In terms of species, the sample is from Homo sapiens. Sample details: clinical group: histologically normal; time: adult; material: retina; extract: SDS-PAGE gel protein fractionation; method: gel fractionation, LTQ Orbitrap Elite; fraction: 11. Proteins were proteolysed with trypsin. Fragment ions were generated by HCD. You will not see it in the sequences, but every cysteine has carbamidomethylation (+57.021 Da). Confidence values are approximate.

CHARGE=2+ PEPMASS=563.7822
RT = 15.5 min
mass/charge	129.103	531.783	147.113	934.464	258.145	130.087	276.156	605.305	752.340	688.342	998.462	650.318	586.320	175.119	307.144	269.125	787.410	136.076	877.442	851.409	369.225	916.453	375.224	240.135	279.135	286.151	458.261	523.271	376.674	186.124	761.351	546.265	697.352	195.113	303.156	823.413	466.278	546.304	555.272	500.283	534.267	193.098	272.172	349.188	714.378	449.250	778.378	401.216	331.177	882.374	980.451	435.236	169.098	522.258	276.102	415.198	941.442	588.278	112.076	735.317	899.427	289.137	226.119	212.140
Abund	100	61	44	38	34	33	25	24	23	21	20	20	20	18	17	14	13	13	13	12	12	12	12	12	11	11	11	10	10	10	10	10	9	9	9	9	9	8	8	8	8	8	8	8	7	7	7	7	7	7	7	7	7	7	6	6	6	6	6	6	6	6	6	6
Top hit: KGYQGAM[Oxidation]VEK (0.99)
Modified residues: oxidation on M7
Formula: C48H79N13O16S
Theoretical neutral mass: 1125.5488 Da
Protein match: Rhodopsin kinase GRK1 (GRK1, Q15835)
Location: 230-239
Order taken from the database: none
Ions assigned:
129.103: y1-H2O+
130.087: y1-NH3+
136.076: imm. Y
147.113: y1+
169.098: b2-NH3+
186.124: b2+
258.145: y2-H2O+
276.102: int(GAM[Oxidation])
276.156: y2+
303.156: b6++
331.177: b3-H2O+
349.188: b3+
375.224: y3+
376.674: b7++
458.261: y4-CH4SO+
522.258: y4+
531.783: precursor-CH4SO++
534.267: b5+
555.272: precursor-NH3++
586.320: y6-CH4SO+
588.278: b6-NH3+
605.305: b6+
650.318: y6+
688.342: b7-CH4SO+
714.378: y7-CH4SO+
735.317: b7-NH3+
752.340: b7+
761.351: y7-NH3+
778.378: y7+
787.410: b8-CH4SO+
823.413: a8+
851.409: b8+
877.442: y8-CH4SO+
916.453: b9-CH4SO+
934.464: y9-CH4SO+
941.442: y8+
980.451: b9+
998.462: y9+